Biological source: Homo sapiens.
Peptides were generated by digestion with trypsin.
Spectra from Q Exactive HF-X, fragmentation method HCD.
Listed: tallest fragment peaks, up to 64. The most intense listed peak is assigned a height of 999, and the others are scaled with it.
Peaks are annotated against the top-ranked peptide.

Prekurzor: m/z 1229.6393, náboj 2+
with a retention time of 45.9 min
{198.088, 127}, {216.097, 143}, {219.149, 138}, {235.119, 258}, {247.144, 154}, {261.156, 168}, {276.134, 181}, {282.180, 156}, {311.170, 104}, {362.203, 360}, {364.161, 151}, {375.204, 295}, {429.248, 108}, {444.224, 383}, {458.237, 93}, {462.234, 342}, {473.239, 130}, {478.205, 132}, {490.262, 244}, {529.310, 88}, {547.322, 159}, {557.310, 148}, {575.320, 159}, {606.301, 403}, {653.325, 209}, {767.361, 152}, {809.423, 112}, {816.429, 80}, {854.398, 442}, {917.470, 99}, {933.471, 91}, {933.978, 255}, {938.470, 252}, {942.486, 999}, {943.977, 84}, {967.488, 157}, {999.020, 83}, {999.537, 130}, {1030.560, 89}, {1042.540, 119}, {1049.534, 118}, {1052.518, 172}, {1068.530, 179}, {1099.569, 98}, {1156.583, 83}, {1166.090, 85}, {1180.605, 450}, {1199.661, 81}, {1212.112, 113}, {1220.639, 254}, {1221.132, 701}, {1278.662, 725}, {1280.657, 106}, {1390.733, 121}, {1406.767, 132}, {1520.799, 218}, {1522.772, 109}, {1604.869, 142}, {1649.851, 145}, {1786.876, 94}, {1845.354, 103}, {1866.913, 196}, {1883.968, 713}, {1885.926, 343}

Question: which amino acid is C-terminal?
K (lysine).

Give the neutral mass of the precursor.
2457.264 Da, i.e. (m/z − 1.00728) × 2.

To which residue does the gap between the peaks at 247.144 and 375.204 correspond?
With a residue mass of 128.059, glutamine (Q) matches the gap of 128.060.

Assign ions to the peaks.
261.156 y2 +NK
362.203 y3 +T
490.262 y4 +Q
653.325 y5 +Y
767.361 y6 +N
854.398 y7 +S
967.488 y8 +L
1068.530 y9 +T
1278.662 y11 +PL
1406.767 y12 +K
1520.799 y13 +N
1649.851 y14 +E
1786.876 y15 +H
1883.968 y16 +P
942.486 y16 2+
999.020 y17 2+ +L
1042.540 y18 2+ +S
247.144 b2 +VF
375.204 b3 +Q
462.234 b4 +S
575.320 b5 +L
809.423 b7 +PH
938.470 b8 +E
1052.518 b9 +N
1180.605 b10 +K
1390.733 b12 +PL
1604.869 b14 +TL
1099.569 b19 2+
1156.583 b20 2+ +N
473.239 y4-NH3
816.429 y14-H2O 2+
1866.913 y16-NH3
933.471 y16-H2O 2+
933.978 y16-NH3 2+
444.224 b4-H2O
557.310 b5-H2O
219.149 a2
547.322 a5
1220.639 precursor-H2O 2+
1221.132 precursor-NH3 2+
198.088 QS-H2O internal
216.097 QS internal
235.119 PH internal
276.134 FQ internal
364.161 PHE internal
478.205 PHEN internal
606.301 PHENK internal

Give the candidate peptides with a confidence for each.
VFQSLPHENKPLTLSNYQTNK - 0.99

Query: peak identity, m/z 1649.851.
Ion: y14. m/z: 1649.851. Corresponds to the last 14 residues (ENKPLTLSNYQTNK), charge 1+.

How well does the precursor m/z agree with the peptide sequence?
Computed m/z 1229.6399, giving -0.5 ppm error.

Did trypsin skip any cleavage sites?
No.